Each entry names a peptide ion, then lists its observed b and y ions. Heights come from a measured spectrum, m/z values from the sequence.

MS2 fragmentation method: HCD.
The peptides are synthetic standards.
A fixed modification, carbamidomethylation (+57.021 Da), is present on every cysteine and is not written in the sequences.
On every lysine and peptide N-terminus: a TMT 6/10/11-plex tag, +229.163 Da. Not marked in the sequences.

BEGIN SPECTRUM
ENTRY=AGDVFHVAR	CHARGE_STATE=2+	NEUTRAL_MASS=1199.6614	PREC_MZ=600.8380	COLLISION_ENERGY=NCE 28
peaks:
(175.119, 81) <y1>,
(246.156, 10) <y2>,
(301.207, 20) <b1>,
(345.224, 6) <y3>,
(358.229, 4) <b2>,
(428.729, 100) <b6 2+>,
(473.256, 98) <b3>,
(478.264, 43) <b7 2+>,
(482.283, 9) <y4>,
(513.782, 28) <b8 2+>,
(572.324, 19) <b4>,
(629.352, 11) <y5>,
(719.393, 51) <b5>,
(728.420, 80) <y6>,
(843.447, 3) <y7>,
(856.451, 20) <b6>,
(900.469, 19) <y8>,
(955.520, 11) <b7>,
(1026.557, 23) <b8>
END SPECTRUM

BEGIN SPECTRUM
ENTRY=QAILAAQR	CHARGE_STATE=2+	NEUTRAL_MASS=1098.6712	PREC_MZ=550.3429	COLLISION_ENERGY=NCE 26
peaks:
(175.119, 100) <y1>,
(358.229, 55) <b1>,
(429.266, 26) <b2>,
(445.252, 12) <y4>,
(542.350, 50) <b3>,
(558.336, 20) <y5>,
(655.434, 38) <b4>,
(671.420, 22) <y6>,
(726.471, 55) <b5>,
(742.457, 72) <y7>,
(797.508, 43) <b6>,
(925.567, 49) <b7>
END SPECTRUM

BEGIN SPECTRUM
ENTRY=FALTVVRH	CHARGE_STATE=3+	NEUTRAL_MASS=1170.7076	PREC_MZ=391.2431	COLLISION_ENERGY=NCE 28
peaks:
(156.077, 43) <y1>,
(206.127, 2) <y3 2+>,
(255.661, 8) <y4 2+>,
(306.185, 6) <y5 2+>,
(312.178, 9) <y2>,
(377.239, 20) <b1>,
(411.246, 59) <y3>,
(448.276, 100) <b2>,
(508.826, 9) <b7 2+>,
(510.315, 47) <y4>,
(561.360, 62) <b3>,
(611.362, 46) <y5>,
(662.407, 25) <b4>,
(724.446, 1) <y6>,
(761.476, 3) <b5>
END SPECTRUM

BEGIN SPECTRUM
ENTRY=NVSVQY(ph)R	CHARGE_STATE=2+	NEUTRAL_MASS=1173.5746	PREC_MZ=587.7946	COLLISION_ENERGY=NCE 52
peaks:
(175.119, 72) <y1>,
(344.213, 100) <b1>,
(418.149, 14) <y2>,
(443.282, 56) <b2>,
(530.314, 71) <b3>,
(546.207, 5) <y3>,
(629.382, 8) <b4>,
(645.276, 5) <y4>,
(732.308, 4) <y5>,
(757.441, 3) <b5>,
(831.376, 3) <y6>
END SPECTRUM

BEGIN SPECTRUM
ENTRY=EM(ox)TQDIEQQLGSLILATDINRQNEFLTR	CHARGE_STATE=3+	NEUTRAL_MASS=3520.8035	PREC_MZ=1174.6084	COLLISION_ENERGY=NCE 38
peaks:
(175.119, 41) <y1>,
(276.167, 7) <y2>,
(359.213, 37) <b1>,
(389.251, 5) <y3>,
(506.248, 7) <b2>,
(532.286, 3) <y8 2+>,
(536.319, 25) <y4>,
(589.307, 7) <y9 2+>,
(645.849, 100) <y10 2+>,
(665.362, 4) <y5>,
(703.363, 10) <y11 2+>,
(735.354, 5) <b4>,
(779.405, 6) <y6>,
(789.405, 9) <y13 2+>,
(845.947, 6) <y14 2+>,
(850.381, 21) <b5>,
(902.489, 6) <y15 2+>,
(907.463, 9) <y7>,
(963.465, 16) <b6>,
(1002.547, 4) <y17 2+>,
(1031.058, 11) <y18 2+>,
(1087.600, 7) <y19 2+>,
(1092.508, 15) <b7>,
(1215.659, 13) <y21 2+>,
(1220.567, 5) <b8>,
(1280.180, 8) <y22 2+>,
(1290.691, 9) <y10>,
(1336.722, 23) <y23 2+>,
(1394.235, 8) <y24 2+>,
(1458.265, 6) <y25 2+>,
(1508.789, 6) <y26 2+>
END SPECTRUM

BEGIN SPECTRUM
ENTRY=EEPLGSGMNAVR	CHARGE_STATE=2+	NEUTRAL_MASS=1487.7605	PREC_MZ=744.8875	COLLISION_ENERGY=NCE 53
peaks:
(175.119, 89) <y1>,
(274.187, 11) <y2>,
(345.224, 8) <y3>,
(359.213, 100) <b1>,
(459.267, 5) <y4>,
(488.255, 95) <b2>,
(585.308, 35) <b3>,
(647.329, 2) <y6>,
(698.392, 13) <b4>,
(734.361, 2) <y7>,
(755.414, 15) <b5>,
(791.383, 4) <y8>,
(842.446, 9) <b6>,
(899.467, 15) <b7>,
(1001.520, 3) <y10>
END SPECTRUM

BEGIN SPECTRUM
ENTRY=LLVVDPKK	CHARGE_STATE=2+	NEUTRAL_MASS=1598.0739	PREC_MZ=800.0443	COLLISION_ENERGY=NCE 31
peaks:
(343.254, 18) <b1>,
(376.276, 6) <y1>,
(456.338, 18) <b2>,
(473.310, 4) <y4 2+>,
(522.845, 2) <y5 2+>,
(555.407, 20) <b3>,
(572.379, 2) <y6 2+>,
(612.410, 3) <b7 2+>,
(628.921, 4) <y7 2+>,
(654.475, 12) <b4>,
(733.534, 1) <y2>,
(769.502, 74) <b5>,
(830.586, 100) <y3>,
(945.613, 13) <y4>,
(1044.682, 13) <y5>,
(1143.750, 10) <y6>,
(1223.813, 2) <b7>,
(1256.834, 12) <y7>
END SPECTRUM

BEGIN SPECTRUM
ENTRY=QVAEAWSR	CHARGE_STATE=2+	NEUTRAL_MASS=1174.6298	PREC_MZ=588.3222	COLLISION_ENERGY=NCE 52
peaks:
(175.119, 65) <y1>,
(262.151, 16) <y2>,
(358.229, 100) <b1>,
(448.230, 5) <y3>,
(457.297, 54) <b2>,
(519.267, 18) <y4>,
(528.334, 45) <b3>,
(648.310, 2) <y5>,
(657.377, 43) <b4>,
(719.347, 3) <y6>,
(728.414, 6) <b5>,
(818.416, 2) <y7>
END SPECTRUM

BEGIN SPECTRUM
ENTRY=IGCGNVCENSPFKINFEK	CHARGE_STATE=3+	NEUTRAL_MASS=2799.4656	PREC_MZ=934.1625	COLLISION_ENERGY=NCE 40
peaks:
(343.254, 60) <b1>,
(376.276, 100) <y1>,
(400.276, 26) <b2>,
(505.318, 32) <y2>,
(560.306, 28) <b3>,
(617.328, 19) <b4>,
(618.889, 11) <y6 2+>,
(652.387, 34) <y3>,
(731.371, 91) <b5>,
(740.950, 25) <y8 2+>,
(766.430, 68) <y4>,
(784.466, 12) <y9 2+>,
(830.439, 48) <b6>,
(841.488, 7) <y10 2+>,
(879.514, 47) <y5>,
(961.487, 19) <b13 2+>,
(986.024, 6) <y12 2+>,
(990.470, 22) <b7>,
(1018.029, 6) <b14 2+>,
(1075.050, 5) <b15 2+>,
(1119.512, 30) <b8>,
(1233.555, 28) <b9>,
(1320.587, 21) <b10>,
(1480.893, 11) <y8>,
(1564.709, 7) <b12>
END SPECTRUM